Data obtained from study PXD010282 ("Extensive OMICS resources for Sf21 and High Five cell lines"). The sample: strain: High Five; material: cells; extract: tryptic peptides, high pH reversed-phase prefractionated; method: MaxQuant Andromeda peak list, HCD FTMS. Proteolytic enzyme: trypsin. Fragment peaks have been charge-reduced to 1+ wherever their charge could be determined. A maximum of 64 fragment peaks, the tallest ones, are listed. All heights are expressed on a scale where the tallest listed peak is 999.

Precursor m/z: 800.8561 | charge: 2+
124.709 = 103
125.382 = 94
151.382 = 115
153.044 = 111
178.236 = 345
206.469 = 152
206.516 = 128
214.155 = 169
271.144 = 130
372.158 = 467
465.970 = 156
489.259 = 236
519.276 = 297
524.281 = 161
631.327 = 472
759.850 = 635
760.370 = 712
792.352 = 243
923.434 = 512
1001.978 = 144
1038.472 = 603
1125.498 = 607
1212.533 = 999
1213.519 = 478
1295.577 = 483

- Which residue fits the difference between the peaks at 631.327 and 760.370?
  Delta = 129.043; match: glutamate (E) (residue mass 129.043).

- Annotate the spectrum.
  489.259 → y3 +WQR
631.327 → y5 +AA
760.370 → y6 +E
923.434 → y7 +Y
1038.472 → y8 +D
1125.498 → y9 +S
1212.533 → y10 +S
372.158 → b3-NH3
214.155 → a2
792.352 → prec-NH3²⁺

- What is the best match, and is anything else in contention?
  QLM(+15.99)SSDYEAAWQR - 99%

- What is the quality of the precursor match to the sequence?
  m/z (calc) = 800.8567; error = -0.7 ppm.

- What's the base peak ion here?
  The ion observed at m/z 1212.533 is y10. It represents the last 10 residues (SSDYEAAWQR), charge 1+.

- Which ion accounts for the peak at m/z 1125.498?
  m/z 1125.498 is due to y9, that is, the last 9 residues (SDYEAAWQR), charge 1+.